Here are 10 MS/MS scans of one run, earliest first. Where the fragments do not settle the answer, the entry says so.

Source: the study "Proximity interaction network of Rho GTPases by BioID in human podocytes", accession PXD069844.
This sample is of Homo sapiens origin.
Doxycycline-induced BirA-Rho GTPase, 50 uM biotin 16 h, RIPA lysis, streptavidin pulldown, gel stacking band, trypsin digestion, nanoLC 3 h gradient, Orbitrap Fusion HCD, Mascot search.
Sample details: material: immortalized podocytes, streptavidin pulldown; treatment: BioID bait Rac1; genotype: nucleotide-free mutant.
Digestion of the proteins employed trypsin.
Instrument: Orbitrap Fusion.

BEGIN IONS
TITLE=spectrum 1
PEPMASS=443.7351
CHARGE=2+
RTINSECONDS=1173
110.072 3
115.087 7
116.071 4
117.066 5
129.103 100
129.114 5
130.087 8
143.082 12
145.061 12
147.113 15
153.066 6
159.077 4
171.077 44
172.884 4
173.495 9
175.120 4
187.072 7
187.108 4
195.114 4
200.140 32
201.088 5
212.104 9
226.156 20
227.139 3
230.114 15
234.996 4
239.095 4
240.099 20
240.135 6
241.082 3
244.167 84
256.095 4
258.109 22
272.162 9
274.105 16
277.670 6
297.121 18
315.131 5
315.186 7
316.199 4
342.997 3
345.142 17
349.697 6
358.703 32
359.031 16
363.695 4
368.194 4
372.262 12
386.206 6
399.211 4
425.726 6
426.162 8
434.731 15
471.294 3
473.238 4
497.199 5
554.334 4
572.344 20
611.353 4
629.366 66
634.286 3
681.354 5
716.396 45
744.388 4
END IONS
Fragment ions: y1 (147.113) | y2 (244.167) | y3 (372.262) | y5 (572.344) | y6 (629.366) | y6(2+) (315.186) | y7 (716.396) | y7(2+) (358.703) | b2 (171.077) | b3 (258.109) | b4 (315.131) | y1-H2O (129.103) | y1-NH3 (130.087) | y2-H2O (226.156) | y2-NH3 (227.139) | y5-H2O (554.334) | y5-H2O(2+) (277.670) | y6-H2O (611.353) | y7-H2O(2+) (349.697) | b2-H2O (153.066) | b3-H2O (240.099) | b4-H2O (297.121) | b5-H2O (426.162) | b6-H2O (497.199) | a2 (143.082) | a3 (230.114) | parent-H2O(2+) (434.731) | SG-CO internal (117.066) | SG internal (145.061) | AS internal (159.077) | GE internal (187.072) | AK internal (200.140) | EA internal (201.088) | SGE-H2O internal (256.095) | SGE internal (274.105) | ASGE internal (345.142) | GEAK internal (386.206)
Proposed peptides:
1) [Formyl]-AASGEAKPK [0.90]

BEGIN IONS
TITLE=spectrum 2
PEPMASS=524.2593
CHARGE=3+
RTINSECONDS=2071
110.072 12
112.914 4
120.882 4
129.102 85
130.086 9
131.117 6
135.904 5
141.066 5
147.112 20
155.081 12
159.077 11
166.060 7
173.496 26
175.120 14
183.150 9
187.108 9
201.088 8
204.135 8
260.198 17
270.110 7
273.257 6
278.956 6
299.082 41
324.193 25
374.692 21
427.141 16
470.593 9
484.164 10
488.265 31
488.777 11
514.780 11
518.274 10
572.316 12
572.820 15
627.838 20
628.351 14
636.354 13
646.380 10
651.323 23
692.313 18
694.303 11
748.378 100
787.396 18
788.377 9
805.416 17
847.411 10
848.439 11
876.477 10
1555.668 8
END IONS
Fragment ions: y1 (175.120) | y4 (488.265) | y5 (651.323) | y6 (748.378) | y6(2+) (374.692) | y7 (876.477) | y10(2+) (572.316) | y11(2+) (636.354) | b2 (299.082) | b3 (427.141) | b4 (484.164) | b6 (694.303) | y11-NH3(2+) (627.838) | GP internal (155.081) | imm H (110.072) | y10(2+) isotope (572.820)
Proposed peptides:
1) C[Carboxymethyl]HQGPIKPYQQGR as its M+1 isotope [0.99]

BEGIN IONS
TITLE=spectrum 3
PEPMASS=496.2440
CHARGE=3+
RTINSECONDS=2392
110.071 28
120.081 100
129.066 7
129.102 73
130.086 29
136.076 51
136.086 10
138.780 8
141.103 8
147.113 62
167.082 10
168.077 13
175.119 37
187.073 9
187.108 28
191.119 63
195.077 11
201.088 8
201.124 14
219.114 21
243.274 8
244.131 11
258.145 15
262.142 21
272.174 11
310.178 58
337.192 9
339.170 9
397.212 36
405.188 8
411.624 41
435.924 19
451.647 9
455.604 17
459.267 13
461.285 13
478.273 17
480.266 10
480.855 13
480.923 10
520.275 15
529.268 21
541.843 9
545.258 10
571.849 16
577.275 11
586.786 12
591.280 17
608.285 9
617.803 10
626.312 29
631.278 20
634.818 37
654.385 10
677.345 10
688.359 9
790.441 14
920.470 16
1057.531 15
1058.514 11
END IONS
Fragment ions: y1 (147.113) | y2 (262.142) | y7 (920.470) | y8 (1057.531) | y8(2+) (529.268) | y10(2+) (634.818) | b2 (219.114) | y1-H2O (129.102) | y1-NH3 (130.086) | y2-H2O (244.131) | y9-H2O(2+) (577.275) | y10-NH3(2+) (626.312) | a2 (191.119) | imm H (110.071) | imm F (120.081)
Proposed peptides:
1) FAPNHTK[Carboxymethyl]ELEDK [0.35]

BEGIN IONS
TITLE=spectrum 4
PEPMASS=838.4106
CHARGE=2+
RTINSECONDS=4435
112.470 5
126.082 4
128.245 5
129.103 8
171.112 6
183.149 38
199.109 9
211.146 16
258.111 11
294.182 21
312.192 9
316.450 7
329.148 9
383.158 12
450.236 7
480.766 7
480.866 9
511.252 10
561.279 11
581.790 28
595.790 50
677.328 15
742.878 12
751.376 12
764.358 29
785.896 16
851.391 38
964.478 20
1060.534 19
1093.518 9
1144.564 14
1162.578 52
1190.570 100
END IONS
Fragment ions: y6 (677.328) | y7 (764.358) | y8 (851.391) | y9 (964.478) | y10 (1093.518) | y11 (1190.570) | y11(2+) (595.790) | y14(2+) (751.376) | y15-H2O(2+) (785.896) | b3-H2O (258.111) | TP-CO internal (171.112) | PL-CO internal (183.149) | TP internal (199.109) | PL internal (211.146) | TPL-H2O internal (294.182) | TPL internal (312.192)
Proposed peptides:
1) SSTPLPT[Formyl]ISSSAENTR [0.25]
2) [Formyl]-SSTPLPTISSSAENTR [0.05]

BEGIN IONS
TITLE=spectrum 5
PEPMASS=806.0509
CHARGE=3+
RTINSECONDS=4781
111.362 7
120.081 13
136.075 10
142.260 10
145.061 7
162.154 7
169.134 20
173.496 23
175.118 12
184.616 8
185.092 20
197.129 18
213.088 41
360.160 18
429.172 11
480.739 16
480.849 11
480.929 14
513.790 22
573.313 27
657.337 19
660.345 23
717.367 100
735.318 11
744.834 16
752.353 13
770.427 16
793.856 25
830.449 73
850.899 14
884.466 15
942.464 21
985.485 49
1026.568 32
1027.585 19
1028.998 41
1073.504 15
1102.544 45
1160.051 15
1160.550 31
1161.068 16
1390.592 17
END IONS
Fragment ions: y1 (175.118) | y7 (573.313) | y8 (660.345) | y9 (717.367) | y10 (830.449) | y12 (1026.568) | y12(2+) (513.790) | y18(2+) (884.466) | y20(2+) (985.485) | y21(2+) (1028.998) | y22(2+) (1102.544) | y23(2+) (1160.051) | b2 (213.088) | b3 (360.160) | b12 (1390.592) | b14(2+) (793.856) | b4-H2O (429.172) | b13-H2O(2+) (735.318) | a2 (185.092) | GS internal (145.061) | PV-CO internal (169.134) | PV internal (197.129) | imm F (120.081) | y23(2+) isotope (1160.550)
Proposed peptides:
1) PDFSSDEEREPTPVLGSGAAAAGR [0.90]

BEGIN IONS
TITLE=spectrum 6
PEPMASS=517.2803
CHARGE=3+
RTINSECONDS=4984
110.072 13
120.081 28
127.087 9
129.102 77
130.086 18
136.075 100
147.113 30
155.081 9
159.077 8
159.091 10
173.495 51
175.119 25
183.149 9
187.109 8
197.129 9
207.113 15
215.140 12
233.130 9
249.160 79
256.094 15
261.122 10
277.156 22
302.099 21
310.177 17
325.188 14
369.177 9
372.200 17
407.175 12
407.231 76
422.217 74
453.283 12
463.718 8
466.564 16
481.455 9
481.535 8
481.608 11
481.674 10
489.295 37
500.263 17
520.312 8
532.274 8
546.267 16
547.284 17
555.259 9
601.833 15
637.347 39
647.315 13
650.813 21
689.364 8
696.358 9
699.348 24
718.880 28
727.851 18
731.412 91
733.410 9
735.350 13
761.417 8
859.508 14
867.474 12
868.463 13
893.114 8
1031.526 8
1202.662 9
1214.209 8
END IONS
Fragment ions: y1 (147.113) | y2 (310.177) | y3 (407.231) | y4 (520.312) | y6 (731.412) | y7 (859.508) | y10(2+) (601.833) | y11(2+) (637.347) | y12(2+) (718.880) | b2 (277.156) | y1-H2O (129.102) | y1-NH3 (130.086) | a2 (249.160) | ADS[Formyl] internal (302.099) | PNI internal (325.188) | LKPN internal (453.283) | imm Y (136.075)
Proposed peptides:
1) IYADS[Formyl]LKPNIPYK [0.85]

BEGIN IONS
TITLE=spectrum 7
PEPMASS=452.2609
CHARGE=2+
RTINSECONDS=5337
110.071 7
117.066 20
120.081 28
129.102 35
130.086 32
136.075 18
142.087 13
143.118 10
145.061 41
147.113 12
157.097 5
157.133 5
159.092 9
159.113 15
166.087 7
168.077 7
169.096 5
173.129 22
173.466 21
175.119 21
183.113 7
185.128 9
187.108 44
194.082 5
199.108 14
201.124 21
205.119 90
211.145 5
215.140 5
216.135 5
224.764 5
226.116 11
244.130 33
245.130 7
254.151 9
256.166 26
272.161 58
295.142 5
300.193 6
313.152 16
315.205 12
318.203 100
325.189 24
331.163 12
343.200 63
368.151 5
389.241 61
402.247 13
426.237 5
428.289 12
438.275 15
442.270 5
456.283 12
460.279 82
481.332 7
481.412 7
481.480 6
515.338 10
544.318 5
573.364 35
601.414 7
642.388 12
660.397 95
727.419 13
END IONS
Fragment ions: y1 (147.113) | y3 (389.241) | y4 (460.279) | y5 (573.364) | y6 (660.397) | b2 (244.130) | b3 (331.163) | y1-NH3 (130.086) | y4-H2O (442.270) | y6-H2O (642.388) | b3-H2O (313.152) | b4-H2O (426.237) | a1 (129.102) | a2 (216.135) | SLA-H2O internal (254.151) | SLA internal (272.161)
Proposed peptides:
1) K[Formyl]SSLAELK [0.80]
2) [Formyl]-KSSLAELK [0.10]

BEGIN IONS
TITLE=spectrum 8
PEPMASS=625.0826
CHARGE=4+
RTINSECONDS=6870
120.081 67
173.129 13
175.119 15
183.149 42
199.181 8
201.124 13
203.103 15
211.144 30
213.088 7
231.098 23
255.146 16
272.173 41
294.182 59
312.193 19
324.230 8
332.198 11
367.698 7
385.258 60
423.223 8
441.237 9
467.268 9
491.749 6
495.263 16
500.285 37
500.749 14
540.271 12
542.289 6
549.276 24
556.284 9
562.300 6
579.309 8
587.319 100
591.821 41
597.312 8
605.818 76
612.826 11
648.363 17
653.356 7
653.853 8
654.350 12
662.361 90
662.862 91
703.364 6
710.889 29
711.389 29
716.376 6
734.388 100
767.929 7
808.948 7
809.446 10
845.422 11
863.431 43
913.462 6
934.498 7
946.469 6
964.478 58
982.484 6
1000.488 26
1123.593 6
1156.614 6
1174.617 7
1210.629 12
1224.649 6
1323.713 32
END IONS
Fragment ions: y1 (175.119) | y2 (272.173) | y3 (385.258) | y4 (500.285) | y5 (587.319) | y6 (734.388) | y6(2+) (367.698) | y7 (863.431) | y8 (964.478) | y10 (1174.617) | b2 (201.124) | b8 (913.462) | b9 (1000.488) | b9(2+) (500.749) | b10(2+) (549.276) | b11 (1210.629) | b11(2+) (605.818) | b12 (1323.713) | b12(2+) (662.361) | b13(2+) (710.889) | y2-NH3 (255.146) | y6-H2O (716.376) | y7-H2O (845.422) | y8-H2O (946.469) | y10-H2O (1156.614) | b9-H2O (982.484) | b10-H2O(2+) (540.271) | b12-H2O(2+) (653.356) | b12-NH3(2+) (653.853) | b15-H2O(2+) (808.948) | b15-NH3(2+) (809.446) | a2 (173.129) | PI-CO internal (183.149) | TE-CO internal (203.103) | PI internal (211.144) | TE-H2O internal (213.088) | TE internal (231.098) | PIT-H2O internal (294.182) | PIT internal (312.193) | PIL internal (324.230) | PITE internal (441.237) | imm F (120.081) | b12-NH3(2+) isotope (654.350) | b12(2+) isotope (662.862) | b13(2+) isotope (711.389)
Proposed peptides:
1) VTGNFK[Carboxymethyl]HASPILPITEFSDIPR [0.65]

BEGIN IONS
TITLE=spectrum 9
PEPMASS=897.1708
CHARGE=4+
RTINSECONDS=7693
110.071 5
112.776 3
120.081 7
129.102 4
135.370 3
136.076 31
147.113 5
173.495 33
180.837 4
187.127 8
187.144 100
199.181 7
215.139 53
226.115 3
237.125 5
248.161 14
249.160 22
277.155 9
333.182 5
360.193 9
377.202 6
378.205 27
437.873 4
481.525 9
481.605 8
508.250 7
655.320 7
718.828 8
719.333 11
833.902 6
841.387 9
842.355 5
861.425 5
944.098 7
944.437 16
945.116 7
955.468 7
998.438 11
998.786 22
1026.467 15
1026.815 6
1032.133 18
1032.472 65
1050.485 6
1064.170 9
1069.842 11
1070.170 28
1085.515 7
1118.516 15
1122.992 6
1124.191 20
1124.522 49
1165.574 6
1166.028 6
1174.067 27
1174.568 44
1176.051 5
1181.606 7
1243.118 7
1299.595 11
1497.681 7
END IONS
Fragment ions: y1 (147.113) | y2 (248.161) | y3 (377.202) | y4 (508.250) | y5 (655.320) | y7 (841.387) | y11 (1299.595) | y12(2+) (718.828) | y21(2+) (1174.067) | y25(3+) (944.098) | y26(3+) (998.438) | y27(3+) (1032.133) | y28(3+) (1069.842) | y29(3+) (1124.191) | b2 (215.139) | b3 (378.205) | b27(3+) (1026.467) | b28(3+) (1070.170) | y1-H2O (129.102) | y21-NH3(2+) (1165.574) | b3-H2O (360.193) | a2 (187.144) | LY-CO internal (249.160) | LY internal (277.155) | imm H (110.071) | imm F (120.081) | imm Y (136.076) | y12(2+) isotope (719.333) | y25(3+) isotope (944.437) | y27(3+) isotope (1032.472) | y29(3+) isotope (1124.522) | y21(2+) isotope (1174.568)
Proposed peptides:
1) TLYLTYC[Carboxymethyl]ANHPSAVNVLTEHSEELGEFMETK as its M+1 isotope [0.90]

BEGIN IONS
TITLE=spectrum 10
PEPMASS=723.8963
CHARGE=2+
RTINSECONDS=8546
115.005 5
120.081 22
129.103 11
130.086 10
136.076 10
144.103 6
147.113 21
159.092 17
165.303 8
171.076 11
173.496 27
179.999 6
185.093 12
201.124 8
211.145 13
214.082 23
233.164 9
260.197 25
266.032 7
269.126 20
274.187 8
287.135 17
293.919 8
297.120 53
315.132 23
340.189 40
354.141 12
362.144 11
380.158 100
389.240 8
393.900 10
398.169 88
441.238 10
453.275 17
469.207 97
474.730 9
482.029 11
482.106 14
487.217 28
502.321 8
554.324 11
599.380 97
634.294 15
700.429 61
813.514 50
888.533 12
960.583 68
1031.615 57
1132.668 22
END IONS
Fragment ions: y1 (147.113) | y2 (260.197) | y3 (389.240) | y4 (502.321) | y5 (599.380) | y6 (700.429) | y7 (813.514) | y8 (960.583) | y9 (1031.615) | y10 (1132.668) | b2 (214.082) | b3 (315.132) | b5 (487.217) | b6 (634.294) | y1-H2O (129.103) | y1-NH3 (130.086) | b3-H2O (297.120) | b4-H2O (398.169) | b5-H2O (469.207) | a3 (287.135) | PL internal (211.145) | PLE internal (340.189) | TPLE internal (441.238) | PLEI internal (453.275) | imm F (120.081)
Proposed peptides:
1) [Formyl]-ANTTAFLTPLEIK [0.90]